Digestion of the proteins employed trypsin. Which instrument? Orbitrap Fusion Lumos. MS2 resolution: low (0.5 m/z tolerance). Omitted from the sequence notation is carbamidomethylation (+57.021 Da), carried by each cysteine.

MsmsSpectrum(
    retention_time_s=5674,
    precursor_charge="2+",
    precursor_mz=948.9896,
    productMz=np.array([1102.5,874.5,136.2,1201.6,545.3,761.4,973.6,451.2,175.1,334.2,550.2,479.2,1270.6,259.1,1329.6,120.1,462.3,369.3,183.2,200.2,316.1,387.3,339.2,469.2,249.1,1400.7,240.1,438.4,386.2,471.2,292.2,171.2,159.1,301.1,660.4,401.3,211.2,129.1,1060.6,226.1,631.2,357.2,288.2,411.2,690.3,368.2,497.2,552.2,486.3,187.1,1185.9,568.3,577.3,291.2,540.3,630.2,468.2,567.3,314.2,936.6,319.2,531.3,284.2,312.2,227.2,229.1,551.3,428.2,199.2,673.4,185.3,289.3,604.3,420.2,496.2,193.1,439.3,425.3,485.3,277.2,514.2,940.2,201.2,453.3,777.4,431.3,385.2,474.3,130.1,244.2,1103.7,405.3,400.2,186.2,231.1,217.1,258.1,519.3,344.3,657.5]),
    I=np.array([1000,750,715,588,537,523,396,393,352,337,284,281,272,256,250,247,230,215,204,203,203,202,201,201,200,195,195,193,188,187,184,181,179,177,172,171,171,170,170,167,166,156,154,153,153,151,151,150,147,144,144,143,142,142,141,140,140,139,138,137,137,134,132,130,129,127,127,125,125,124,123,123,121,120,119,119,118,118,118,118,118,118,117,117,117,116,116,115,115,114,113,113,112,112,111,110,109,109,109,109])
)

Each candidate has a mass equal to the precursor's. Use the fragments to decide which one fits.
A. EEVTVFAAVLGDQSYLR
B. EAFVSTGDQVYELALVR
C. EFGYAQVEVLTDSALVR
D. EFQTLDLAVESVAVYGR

C
Series b and y, matched ions: 4 for A, 3 for B, 16 for C and 3 for D.

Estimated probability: 99%
Annotation:
120.1	imm F
136.2	imm Y
175.1	y1
249.1	a2
259.1	b2-H2O
277.2	b2
316.1	b3-H2O
334.2	b3
387.3	y3
469.2	a4
479.2	b4-H2O
497.2	b4
540.3	a5
545.3	y5
550.2	b5-H2O
551.3	b5-H2O isotope
568.3	b5
660.4	y6
761.4	y7
777.4	b7-H2O
874.5	y8
940.2	precursor-H2O 2+
973.6	y9
1102.5	y10
1103.7	y10 isotope
1201.6	y11
1329.6	y12
1400.7	y13